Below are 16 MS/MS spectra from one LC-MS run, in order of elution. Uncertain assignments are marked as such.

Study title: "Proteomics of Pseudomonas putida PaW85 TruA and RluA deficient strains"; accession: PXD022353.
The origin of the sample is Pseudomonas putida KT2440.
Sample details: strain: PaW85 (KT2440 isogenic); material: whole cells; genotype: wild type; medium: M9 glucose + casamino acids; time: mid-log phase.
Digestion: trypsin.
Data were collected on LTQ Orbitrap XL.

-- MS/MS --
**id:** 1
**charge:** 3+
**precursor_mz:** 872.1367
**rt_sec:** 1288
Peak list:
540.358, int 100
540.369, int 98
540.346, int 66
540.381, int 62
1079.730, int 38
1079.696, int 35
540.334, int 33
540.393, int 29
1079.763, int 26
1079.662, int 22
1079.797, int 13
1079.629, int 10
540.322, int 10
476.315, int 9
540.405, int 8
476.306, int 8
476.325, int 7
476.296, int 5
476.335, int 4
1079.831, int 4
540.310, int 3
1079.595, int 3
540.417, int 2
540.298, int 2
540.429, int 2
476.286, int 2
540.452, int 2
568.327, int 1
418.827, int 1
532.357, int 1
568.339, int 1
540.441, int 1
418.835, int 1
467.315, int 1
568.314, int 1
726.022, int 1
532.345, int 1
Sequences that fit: no reliable match

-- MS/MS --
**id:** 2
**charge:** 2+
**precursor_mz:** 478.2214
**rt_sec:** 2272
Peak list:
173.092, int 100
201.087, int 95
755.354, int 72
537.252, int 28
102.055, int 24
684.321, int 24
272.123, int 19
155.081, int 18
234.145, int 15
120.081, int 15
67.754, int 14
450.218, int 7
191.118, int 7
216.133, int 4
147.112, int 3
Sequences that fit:
  AEAESSAYK, leaning
Annotated peaks: y1 at 147.11, y6 at 684.32, y7 at 755.35, b2 at 201.09, b3 at 272.12, a2 at 173.09, imm(E) at 102.06

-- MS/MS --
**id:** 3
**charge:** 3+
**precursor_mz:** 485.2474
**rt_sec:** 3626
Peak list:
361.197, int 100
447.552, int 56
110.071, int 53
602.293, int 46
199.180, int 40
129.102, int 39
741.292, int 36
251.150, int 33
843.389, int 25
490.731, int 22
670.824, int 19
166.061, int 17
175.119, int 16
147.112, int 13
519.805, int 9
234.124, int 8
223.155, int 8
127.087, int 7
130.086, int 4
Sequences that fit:
  LHQIRDTNDWR, fairly confident
Precursor mass error: -1.3 ppm
Intensity explained: 60%
Bond coverage: 4 of 10
Annotated peaks: y1 at 175.12, y2 at 361.20, y9^2 at 602.29, y10^2 at 670.82, y10^3 at 447.55, b2 at 251.15, a2 at 223.16, imm(H) at 110.07

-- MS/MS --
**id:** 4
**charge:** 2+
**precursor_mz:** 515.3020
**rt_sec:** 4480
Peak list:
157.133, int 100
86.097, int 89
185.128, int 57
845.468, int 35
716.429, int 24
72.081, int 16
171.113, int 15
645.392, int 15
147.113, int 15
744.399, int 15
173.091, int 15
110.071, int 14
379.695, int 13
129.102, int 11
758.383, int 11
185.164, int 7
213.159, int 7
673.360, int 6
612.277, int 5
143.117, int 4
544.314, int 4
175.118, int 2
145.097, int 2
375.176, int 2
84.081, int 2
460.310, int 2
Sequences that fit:
  ALEAGQTLVK, fairly confident
Precursor mass error: +2.8 ppm
Intensity explained: 78%
Bond coverage: 5 of 9
Annotated peaks: y1 at 147.11, y4 at 460.31, y6 at 645.39, y7 at 716.43, y8 at 845.47, b2 at 185.13, y1-H2O at 129.10, a2 at 157.13, int(LV-CO) at 185.16, int(LV) at 213.16, imm(V) at 72.08, imm(K-NH3) at 84.08, imm(L/I) at 86.10

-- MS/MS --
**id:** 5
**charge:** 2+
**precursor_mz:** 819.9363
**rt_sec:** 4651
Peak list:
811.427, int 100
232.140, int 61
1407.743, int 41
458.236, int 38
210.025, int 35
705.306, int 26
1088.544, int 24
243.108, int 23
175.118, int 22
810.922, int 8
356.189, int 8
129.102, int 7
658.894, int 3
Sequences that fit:
  NQLQGQVSGLRPEGR, fairly confident
Precursor mass error: -1.0 ppm
Intensity explained: 76%
Bond coverage: 5 of 14
Annotated peaks: y1 at 175.12, y2 at 232.14, y4 at 458.24, b2 at 243.11, b3 at 356.19, b13 at 1407.74, parent-H2O^2 at 810.92, parent-NH3^2 at 811.43

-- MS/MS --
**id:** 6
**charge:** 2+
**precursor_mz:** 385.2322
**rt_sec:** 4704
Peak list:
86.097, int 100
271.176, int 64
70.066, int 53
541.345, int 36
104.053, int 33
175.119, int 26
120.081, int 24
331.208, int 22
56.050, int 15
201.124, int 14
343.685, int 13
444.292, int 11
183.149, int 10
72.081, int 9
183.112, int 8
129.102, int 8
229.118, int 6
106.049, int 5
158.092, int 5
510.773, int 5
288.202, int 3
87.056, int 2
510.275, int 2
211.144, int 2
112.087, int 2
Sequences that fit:
  IDPLVGR, leaning
Annotated peaks: y1 at 175.12, y3 at 331.21, y4 at 444.29, y5 at 541.35, y5^2 at 271.18, b2 at 229.12, y1-NH3 at 158.09, a2 at 201.12, int(PL-CO) at 183.15, int(PL) at 211.14, imm(P) at 70.07, imm(V) at 72.08, imm(L/I) at 86.10, imm(R-NH3) at 112.09

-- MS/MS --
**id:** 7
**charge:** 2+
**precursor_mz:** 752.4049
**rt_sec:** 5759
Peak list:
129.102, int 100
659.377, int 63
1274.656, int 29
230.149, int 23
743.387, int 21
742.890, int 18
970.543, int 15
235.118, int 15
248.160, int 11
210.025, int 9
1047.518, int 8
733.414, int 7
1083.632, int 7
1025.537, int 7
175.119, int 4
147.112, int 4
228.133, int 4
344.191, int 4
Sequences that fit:
  TKNLNDNLTELTK, fairly confident
Precursor mass error: +0.8 ppm
Intensity explained: 57%
Bond coverage: 5 of 12
Annotated peaks: y1 at 147.11, y2 at 248.16, y9 at 1047.52, y11 at 1274.66, b2 at 230.15, b3 at 344.19, y1-H2O at 129.10, parent-H2O^2 at 743.39

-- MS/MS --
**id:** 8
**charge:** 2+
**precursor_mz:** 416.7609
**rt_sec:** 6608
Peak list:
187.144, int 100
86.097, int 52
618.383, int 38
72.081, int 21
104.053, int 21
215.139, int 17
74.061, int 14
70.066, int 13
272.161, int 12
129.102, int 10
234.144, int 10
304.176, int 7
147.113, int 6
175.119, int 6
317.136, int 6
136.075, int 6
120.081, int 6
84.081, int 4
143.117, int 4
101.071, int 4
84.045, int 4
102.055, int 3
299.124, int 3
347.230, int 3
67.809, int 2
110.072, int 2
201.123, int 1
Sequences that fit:
  TLSALLSK, leaning
Annotated peaks: y1 at 147.11, y2 at 234.14, y3 at 347.23, y6 at 618.38, b2 at 215.14, y1-H2O at 129.10, a1 at 74.06, a2 at 187.14, int(LS) at 201.12, int(LSA) at 272.16, imm(K-NH3) at 84.08, imm(L/I) at 86.10

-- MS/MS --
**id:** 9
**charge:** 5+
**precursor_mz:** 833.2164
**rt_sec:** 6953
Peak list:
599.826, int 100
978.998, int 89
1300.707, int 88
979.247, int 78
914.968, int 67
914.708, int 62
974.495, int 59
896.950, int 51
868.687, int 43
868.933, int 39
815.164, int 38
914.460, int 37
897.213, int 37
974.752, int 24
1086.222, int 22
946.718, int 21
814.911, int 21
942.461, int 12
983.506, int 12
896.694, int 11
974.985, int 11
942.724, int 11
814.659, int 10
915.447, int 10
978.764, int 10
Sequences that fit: no peptide assigned

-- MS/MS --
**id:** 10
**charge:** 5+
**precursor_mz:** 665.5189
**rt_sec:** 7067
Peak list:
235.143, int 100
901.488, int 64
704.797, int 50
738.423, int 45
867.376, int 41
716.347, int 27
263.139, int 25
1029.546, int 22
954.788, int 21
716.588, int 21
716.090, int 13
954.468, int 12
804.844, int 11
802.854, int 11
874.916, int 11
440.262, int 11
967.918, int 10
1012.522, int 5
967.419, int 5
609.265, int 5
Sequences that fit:
  VYAEPGFNDHRENPEDPVEVQYAQVHGVK, tentative
Annotated peaks: y4 at 440.26, y7 at 738.42, y8 at 901.49, y9 at 1029.55, b2 at 263.14, y9-NH3 at 1012.52, a2 at 235.14

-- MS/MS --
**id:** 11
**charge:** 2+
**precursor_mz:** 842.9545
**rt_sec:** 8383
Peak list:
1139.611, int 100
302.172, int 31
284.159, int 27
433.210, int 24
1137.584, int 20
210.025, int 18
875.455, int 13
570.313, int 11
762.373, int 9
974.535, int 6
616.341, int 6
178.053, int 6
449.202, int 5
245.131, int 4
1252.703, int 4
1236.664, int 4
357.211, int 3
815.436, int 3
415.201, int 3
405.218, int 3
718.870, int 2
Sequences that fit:
  STLMIPVQAQGGLGQGK, fairly confident
Precursor mass error: -2.0 ppm
Intensity explained: 72%
Bond coverage: 5 of 16
Annotated peaks: y7 at 616.34, y9 at 815.44, y12 at 1139.61, y12^2 at 570.31, y13 at 1252.70, b3 at 302.17, b4 at 433.21, b3-H2O at 284.16, b4-H2O at 415.20, a4 at 405.22, int(LM) at 245.13

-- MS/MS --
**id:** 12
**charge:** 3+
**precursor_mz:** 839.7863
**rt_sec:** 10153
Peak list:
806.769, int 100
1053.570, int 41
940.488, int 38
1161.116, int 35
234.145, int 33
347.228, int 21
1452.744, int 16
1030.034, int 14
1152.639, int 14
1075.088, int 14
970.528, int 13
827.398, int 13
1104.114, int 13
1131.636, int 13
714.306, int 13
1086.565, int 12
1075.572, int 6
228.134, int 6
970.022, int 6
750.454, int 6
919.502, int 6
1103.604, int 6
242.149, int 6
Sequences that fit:
  VPDGPLTSQLQHLKEGDEIIISK, fairly confident
Precursor mass error: -4.6 ppm
Intensity explained: 55%
Bond coverage: 8 of 22
Annotated peaks: y2 at 234.15, y3 at 347.23, y16^2 at 919.50, y17^2 at 970.02, y19^2 at 1075.09, y20^2 at 1103.60, y21^2 at 1161.12, y22^3 at 806.77, y17^2+i at 970.53, y20^2+i at 1104.11

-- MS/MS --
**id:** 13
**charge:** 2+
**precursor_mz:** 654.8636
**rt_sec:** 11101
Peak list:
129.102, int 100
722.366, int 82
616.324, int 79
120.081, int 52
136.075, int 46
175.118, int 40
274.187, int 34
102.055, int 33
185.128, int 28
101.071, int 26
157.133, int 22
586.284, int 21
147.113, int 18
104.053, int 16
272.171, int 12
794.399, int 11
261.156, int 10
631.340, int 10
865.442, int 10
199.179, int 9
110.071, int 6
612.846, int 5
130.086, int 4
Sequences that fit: no peptide assigned

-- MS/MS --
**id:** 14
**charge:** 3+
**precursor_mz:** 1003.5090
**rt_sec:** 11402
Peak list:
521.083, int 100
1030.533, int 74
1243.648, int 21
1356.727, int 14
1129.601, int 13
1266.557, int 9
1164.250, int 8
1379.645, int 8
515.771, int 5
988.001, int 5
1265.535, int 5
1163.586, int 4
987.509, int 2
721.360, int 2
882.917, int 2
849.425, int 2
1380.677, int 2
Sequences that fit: unassigned

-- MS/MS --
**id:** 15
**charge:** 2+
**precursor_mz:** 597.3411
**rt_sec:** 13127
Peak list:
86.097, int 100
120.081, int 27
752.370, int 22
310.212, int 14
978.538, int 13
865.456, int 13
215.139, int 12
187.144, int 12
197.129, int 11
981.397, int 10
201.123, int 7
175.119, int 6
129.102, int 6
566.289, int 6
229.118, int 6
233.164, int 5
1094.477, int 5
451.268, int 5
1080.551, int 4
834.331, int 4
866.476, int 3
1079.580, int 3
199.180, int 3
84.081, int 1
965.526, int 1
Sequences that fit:
  ITLLWDYIR selected as M+1, fairly confident
Intensity explained: 72%
Bond coverage: 7 of 8
Annotated peaks: y1 at 175.12, y3 at 451.27, y4 at 566.29, y5 at 752.37, y6 at 865.46, y7 at 978.54, y8 at 1079.58, b2 at 215.14, b2-H2O at 197.13, b3-H2O at 310.21, a2 at 187.14, imm(L/I) at 86.10

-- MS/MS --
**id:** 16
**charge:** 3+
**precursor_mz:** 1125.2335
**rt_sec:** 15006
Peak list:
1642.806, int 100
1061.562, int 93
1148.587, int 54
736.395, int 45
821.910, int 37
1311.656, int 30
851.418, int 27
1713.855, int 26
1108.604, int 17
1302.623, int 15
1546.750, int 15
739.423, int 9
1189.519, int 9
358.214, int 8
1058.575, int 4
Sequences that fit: not identified